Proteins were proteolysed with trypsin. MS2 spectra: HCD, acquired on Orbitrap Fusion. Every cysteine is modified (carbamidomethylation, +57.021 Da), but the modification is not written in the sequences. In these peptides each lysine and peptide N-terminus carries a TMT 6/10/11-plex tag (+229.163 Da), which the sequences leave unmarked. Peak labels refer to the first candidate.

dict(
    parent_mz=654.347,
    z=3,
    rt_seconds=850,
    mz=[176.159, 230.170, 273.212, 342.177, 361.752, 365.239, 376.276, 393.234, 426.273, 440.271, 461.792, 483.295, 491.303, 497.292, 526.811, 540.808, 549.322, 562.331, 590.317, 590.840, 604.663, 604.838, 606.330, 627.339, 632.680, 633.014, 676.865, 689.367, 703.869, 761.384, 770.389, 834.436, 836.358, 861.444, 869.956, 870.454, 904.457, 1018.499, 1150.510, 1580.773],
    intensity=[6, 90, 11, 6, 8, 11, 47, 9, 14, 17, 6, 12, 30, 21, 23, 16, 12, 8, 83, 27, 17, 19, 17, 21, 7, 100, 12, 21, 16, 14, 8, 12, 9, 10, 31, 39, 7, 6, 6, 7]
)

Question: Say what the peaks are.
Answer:
m/z 376.276: y1 +K
m/z 491.303: y2 +D
m/z 606.330: y3 +D
m/z 393.234: b1 +Y
m/z 440.271: b3++ +KE
m/z 497.292: b4++ +N
m/z 540.808: b5++ +S
m/z 604.838: b6++ +Q
m/z 689.367: y4-CH4SO
m/z 904.457: y6-CH4SO
m/z 1018.499: y7-CH4SO
m/z 365.239: a1
m/z 633.014: precursor-CH4SO+++
m/z 230.170: tag ion

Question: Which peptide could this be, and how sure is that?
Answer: YKENSQM[Oxidation]DDK - 0.99

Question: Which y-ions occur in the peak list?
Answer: y1, y2 and y3.

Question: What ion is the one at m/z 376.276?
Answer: The peak at m/z 376.276 is the ion y1, which here means the last residue (K), charge 1+.